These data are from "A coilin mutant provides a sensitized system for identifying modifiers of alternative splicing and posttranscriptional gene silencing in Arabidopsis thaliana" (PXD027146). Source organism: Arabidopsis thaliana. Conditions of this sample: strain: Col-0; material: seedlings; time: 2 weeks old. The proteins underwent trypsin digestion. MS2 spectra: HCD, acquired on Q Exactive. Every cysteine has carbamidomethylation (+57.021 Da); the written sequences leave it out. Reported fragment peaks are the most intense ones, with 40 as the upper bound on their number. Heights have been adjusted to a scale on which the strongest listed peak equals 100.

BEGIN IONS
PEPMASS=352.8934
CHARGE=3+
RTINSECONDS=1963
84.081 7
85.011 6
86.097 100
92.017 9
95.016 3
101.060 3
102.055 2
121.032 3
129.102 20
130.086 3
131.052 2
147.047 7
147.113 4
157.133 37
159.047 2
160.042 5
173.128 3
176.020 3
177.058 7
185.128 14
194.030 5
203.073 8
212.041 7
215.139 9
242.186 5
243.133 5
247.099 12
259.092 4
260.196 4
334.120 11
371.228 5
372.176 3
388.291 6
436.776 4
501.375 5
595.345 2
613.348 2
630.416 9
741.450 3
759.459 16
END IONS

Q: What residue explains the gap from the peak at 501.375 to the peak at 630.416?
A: The gap amounts to 129.041; the matching residue is glutamate (E) at residue mass 129.043.

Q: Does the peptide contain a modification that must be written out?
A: Nope.

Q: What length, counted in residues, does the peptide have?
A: 9 residues long.

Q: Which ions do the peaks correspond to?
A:
147.113 y1
260.196 y2
388.291 y3
501.375 y4
630.416 y5
759.459 y6
436.776 y7^2
185.128 b2
129.102 y1-H2O
130.086 y1-NH3
242.186 y2-H2O
741.450 y6-H2O
371.228 y6-H2O^2
157.133 a2
215.139 internal-LE-CO
243.133 internal-LE
259.092 internal-EE
372.176 internal-LEE
84.081 immonium K-NH3
86.097 immonium L/I
102.055 immonium E

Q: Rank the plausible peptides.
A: LALEEIKLK
Estimated confidence: 0.99
Other possibilities: none

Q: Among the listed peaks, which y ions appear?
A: y1, y2, y3, y4, y5, y6 and y7.

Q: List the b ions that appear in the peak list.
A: b2.

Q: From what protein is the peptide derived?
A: Large ribosomal subunit protein uL3z (ARP1, P17094), residues 353 to 361 (other genes whose proteins hold it: 3).